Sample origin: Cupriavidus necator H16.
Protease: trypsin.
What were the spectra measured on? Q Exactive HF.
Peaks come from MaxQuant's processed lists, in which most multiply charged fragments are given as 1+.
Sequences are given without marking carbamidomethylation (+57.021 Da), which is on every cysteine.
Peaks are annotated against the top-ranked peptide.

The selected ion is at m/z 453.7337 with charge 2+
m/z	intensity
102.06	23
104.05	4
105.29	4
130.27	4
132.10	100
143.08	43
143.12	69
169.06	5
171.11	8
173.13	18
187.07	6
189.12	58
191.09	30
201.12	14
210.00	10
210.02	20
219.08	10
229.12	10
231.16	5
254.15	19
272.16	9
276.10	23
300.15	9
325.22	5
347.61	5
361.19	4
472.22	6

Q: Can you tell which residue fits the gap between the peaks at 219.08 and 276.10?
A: The peaks are 57.02 apart, matching glycine (G) with residue mass 57.02.

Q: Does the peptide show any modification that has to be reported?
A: No modification to report.

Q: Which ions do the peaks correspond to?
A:
- 132.10: y1
- 189.12: y2
- 219.08: b2
- 276.10: b3
- 171.11: y2-H2O
- 300.15: y3-H2O
- 472.22: b5-H2O
- 191.09: a2
- 169.06: int(EG-H2O)
- 173.13: int(TV-CO)
- 187.07: int(EG)
- 201.12: int(TV)
- 229.12: int(VE)
- 254.15: int(GIT-H2O)
- 272.16: int(GIT)
- 102.06: immonium E
- 104.05: immonium M

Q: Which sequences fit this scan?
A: SMGITVEGL
Reliability: high

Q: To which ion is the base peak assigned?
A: The ion observed at m/z 132.10 is y1. It represents the last residue (L), charge 1+.

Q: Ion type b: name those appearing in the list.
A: b2 and b3.